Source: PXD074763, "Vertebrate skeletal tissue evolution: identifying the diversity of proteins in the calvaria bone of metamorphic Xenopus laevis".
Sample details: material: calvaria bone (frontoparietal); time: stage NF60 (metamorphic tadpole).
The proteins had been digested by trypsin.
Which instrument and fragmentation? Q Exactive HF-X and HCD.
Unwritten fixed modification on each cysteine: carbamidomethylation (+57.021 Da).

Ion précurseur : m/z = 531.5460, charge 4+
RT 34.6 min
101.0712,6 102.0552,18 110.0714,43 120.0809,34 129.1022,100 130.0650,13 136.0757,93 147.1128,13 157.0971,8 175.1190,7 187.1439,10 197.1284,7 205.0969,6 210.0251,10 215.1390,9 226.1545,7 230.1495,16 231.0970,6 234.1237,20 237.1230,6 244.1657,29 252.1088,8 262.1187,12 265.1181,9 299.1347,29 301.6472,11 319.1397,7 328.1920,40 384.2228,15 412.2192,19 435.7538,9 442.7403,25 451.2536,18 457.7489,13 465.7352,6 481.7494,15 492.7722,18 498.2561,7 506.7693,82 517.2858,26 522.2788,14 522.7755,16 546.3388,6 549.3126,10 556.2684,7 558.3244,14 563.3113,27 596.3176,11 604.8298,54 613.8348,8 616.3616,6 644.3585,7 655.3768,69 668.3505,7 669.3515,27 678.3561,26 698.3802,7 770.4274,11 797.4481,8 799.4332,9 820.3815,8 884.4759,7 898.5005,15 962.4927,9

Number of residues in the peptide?
The peptide is 18 residues long.

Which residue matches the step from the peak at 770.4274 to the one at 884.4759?
The residue matching the gap of 114.0485 is asparagine (N), residue mass 114.0429.

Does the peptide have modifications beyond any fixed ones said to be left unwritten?
No modification to report.

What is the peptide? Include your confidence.
RLYLSHNQLTEIPSNLPK
Probability correct: 99%

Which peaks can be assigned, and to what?
101.0712 imm. Q; 102.0552 imm. E; 110.0714 imm. H; 129.1022 y1-H2O; 136.0757 imm. Y; 147.1128 y1; 187.1439 int LT-CO; 197.1284 int LT-H2O; 215.1390 int LT; 226.1545 y2-H2O; 231.0970 int TE; 244.1657 y2; 252.1088 int HN; 299.1347 int PSN; 328.1920 y6^2; 412.2192 int IPSN; 442.7403 b7^2; 498.2561 b8-NH3^2; 506.7693 b8^2; 546.3388 b4; 558.3244 y5; 563.3113 b9^2; 604.8298 b10-H2O^2; 613.8348 b10^2; 655.3768 y6; 669.3515 b11-H2O^2; 678.3561 b11^2; 770.4274 b6; 884.4759 b7

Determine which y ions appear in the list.
y1, y2, y5 and y6.

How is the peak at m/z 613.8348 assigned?
You are looking at b10^2 at m/z 613.8348, which corresponds to the first 10 residues (RLYLSHNQLT), charge 2+.

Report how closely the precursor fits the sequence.
theoretical_mz=531.5456; error=+0.7 ppm.